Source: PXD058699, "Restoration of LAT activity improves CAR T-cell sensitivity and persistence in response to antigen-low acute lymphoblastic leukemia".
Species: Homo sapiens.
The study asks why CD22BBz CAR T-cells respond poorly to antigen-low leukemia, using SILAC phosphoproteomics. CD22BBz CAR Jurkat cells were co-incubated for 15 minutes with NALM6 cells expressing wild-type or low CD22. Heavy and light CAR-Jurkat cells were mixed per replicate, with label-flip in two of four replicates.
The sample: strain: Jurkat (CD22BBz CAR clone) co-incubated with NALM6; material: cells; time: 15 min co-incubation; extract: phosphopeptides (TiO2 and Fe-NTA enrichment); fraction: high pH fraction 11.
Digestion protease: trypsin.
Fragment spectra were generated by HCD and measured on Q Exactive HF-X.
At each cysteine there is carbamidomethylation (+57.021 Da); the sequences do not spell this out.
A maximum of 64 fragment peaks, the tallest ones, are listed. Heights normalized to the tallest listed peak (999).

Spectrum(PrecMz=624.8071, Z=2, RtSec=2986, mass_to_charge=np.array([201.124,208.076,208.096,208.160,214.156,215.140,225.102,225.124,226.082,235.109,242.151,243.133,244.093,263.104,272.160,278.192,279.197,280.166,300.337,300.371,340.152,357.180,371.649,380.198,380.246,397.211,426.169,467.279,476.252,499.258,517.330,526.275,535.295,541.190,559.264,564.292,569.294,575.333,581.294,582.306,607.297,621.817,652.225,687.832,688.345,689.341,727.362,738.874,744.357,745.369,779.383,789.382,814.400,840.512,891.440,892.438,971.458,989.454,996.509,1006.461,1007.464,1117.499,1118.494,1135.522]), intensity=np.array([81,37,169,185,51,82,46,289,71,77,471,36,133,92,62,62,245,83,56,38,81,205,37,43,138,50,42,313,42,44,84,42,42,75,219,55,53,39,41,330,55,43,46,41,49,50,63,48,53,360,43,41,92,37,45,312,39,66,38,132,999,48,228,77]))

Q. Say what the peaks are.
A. y2+ at 208.160, a2+ at 214.156, b2-NH3+ at 225.124, DF-CO internal at 235.109, b2+ at 242.151, QD internal at 244.093, DF internal at 263.104, y3+ at 279.197, b3-NH3+ at 340.152, b3+ at 357.180, y4+ at 380.246, DFY internal at 426.169, y5+ at 467.279, DFYD internal at 541.190, y10-H2O++ at 559.264, y6-H2O+ at 564.292, y6+ at 582.306, y7-H2O+ at 727.362, y7+ at 745.369, y8+ at 892.438, y9-H2O+ at 989.454, y9+ at 1007.464, y10-NH3+ at 1118.494, y10+ at 1135.522

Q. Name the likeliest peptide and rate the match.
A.
1. LQDFYDSTAGK[Label:2H(4)]: confident

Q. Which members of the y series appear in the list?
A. y2, y3, y4, y5, y6, y7, y8, y9 and y10.

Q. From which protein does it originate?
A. 5'-deoxynucleotidase HDDC2 (HDDC2, Q7Z4H3), residues 164 to 174.

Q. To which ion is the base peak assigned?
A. That's y9+ at m/z 1007.464, in other words the last 9 residues (DFYDSTAGK), charge 1+.

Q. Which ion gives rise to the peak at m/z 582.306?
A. That peak, m/z 582.306, is y6+: the last 6 residues (DSTAGK), charge 1+.